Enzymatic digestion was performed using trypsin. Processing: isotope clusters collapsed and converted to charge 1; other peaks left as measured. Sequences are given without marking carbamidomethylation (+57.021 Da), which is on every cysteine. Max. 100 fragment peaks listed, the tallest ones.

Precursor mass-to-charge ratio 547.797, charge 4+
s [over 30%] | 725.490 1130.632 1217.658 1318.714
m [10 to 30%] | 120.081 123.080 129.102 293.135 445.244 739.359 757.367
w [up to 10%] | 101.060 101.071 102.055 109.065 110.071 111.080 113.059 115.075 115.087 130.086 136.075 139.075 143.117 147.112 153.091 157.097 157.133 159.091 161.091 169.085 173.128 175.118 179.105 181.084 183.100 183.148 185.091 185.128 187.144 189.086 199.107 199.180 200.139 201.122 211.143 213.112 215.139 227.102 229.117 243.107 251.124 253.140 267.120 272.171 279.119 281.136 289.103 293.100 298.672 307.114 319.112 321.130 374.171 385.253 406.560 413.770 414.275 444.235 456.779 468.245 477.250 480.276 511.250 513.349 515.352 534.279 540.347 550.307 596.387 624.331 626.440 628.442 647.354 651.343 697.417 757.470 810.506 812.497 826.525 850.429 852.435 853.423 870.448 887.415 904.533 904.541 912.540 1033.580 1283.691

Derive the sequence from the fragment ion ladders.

The precursor is at m/z 547.797, its charge is 4+, and its neutral mass is 2187.159 Da.

From a start of water plus a proton (19.018), the y ions read from the C-terminal end:
y1 175.118: +156.100 = R
y2 272.171: +97.053 = P
y3 385.253: +113.082 = L/I
y4 513.349: +128.096 = K
y5 626.440: +113.091 = L/I
y6 757.470: +131.030 = M
y7 904.541: +147.071 = F
y8 1033.580: +129.039 = E
y9 1130.632: +97.052 = P
y10 1217.658: +87.026 = S
y11 1318.714: +101.056 = T
MH+ exceeds the last y ion by 869.45, corresponding to residues not identified by this step

For the b series, read from the N-terminus and start from a proton (1.007):
b(n) 757.367: +756.360 = residues not identified by this step
b(n) 870.448: +113.081 = L/I

So far the sequence reads (756.360 Da)LTSPEFMLKLPR, with masses in place of the unread parts. Each L may be isoleucine.

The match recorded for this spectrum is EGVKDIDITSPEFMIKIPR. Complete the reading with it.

756.360: EGVKDID, 756.365 by calculation
Whole peptide: calculated 2187.161 Da, measured 2187.159.

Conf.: near certain
What each peak is: 175.118 [y1], 272.171 [y2], 385.253 [y3], 513.349 [y4], 626.440 [y5], 757.470 [y6], 904.541 [y7], 1033.580 [y8], 1130.632 [y9], 1217.658 [y10], 406.560 [y10^3], 1318.714 [y11], 757.367 [b7], 870.448 [b8], 651.343 [y11-NH3^2], 199.107 [b4-NH3^2], 511.250 [b5-H2O], 624.331 [b6-H2O], 739.359 [b7-H2O], 852.435 [b8-H2O], 853.423 [b8-NH3], 477.250 [b9-H2O^2], 102.055 [a1], 129.102 [internal GV-CO], 157.097 [internal GV], 161.091 [internal TS-CO], 183.148 [internal IP-CO], 185.091 [internal SP], 187.144 [internal IT-CO], 189.086 [internal TS], 201.122 [internal DI-CO], 211.143 [internal IP], 215.139 [internal IT], 227.102 [internal PE], 229.117 [internal DI], 374.171 [internal PEF], 120.081 [immonium F]